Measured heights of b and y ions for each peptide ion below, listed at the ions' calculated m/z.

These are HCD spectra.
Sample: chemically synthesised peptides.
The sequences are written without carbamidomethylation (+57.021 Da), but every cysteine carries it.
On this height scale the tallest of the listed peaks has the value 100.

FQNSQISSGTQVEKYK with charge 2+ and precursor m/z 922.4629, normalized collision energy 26
147.113 5 = y1
276.134 36 = b2
310.176 29 = y2
390.177 11 = b3
438.271 14 = y3
477.209 6 = b4
605.268 9 = b5
666.382 9 = y5
718.352 31 = b6
727.878 10 = y13++
784.899 60 = y14++
849.410 8 = b15++
952.510 23 = y8
1039.542 26 = y9
1126.574 100 = y10
1239.658 27 = y11
1367.717 9 = y12
1568.792 9 = y14

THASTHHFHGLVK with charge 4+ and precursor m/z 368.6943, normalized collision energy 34
147.113 87 = y1
239.114 100 = b2
246.181 53 = y2
277.176 14 = y5++
279.829 13 = y7+++
310.151 48 = b3
325.515 12 = y8+++
350.711 9 = y6++
352.830 10 = b9+++
359.265 8 = y3
386.678 15 = b7++
397.183 23 = b4
411.888 9 = y11+++
416.287 55 = y4
419.240 39 = y7++
487.770 9 = y8++
498.231 9 = b5
528.742 7 = b9++
538.293 10 = y9++
553.346 17 = y5
557.252 20 = b10++
581.809 8 = y10++
635.290 14 = b6
700.414 20 = y6
772.349 8 = b7
837.473 12 = y7

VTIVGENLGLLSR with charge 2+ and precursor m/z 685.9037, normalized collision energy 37
175.119 8 = y1
201.123 19 = b2
262.151 6 = y2
314.207 4 = b3
375.235 6 = y3
413.276 1 = b4
470.297 1 = b5
488.319 3 = y4
529.304 1 = y10++
545.341 20 = y5
658.425 8 = y6
772.468 20 = y7
883.488 2 = b9
901.510 11 = y8
958.532 100 = y9
1057.600 56 = y10
1170.684 14 = y11
1271.732 3 = y12

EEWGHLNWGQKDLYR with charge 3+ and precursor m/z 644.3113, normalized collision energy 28
175.119 17 = y1
259.092 36 = b2
338.182 7 = y2
347.698 13 = y5++
411.727 2 = y6++
440.238 15 = y7++
445.172 4 = b3
451.266 32 = y3
502.193 7 = b4
533.277 23 = y8++
555.244 1 = b9++
566.293 47 = y4
590.299 33 = y9++
646.841 59 = y10++
694.388 30 = y5
715.370 55 = y11++
740.834 5 = b12++
743.881 100 = y12++
752.336 5 = b6
797.376 1 = b13++
822.447 11 = y6
836.921 71 = y13++
866.379 6 = b7
878.908 1 = b14++
879.468 21 = y7
901.442 6 = y14++
1052.458 2 = b8
1065.548 5 = y8
1109.480 3 = b9
1179.591 10 = y9
1237.538 3 = b10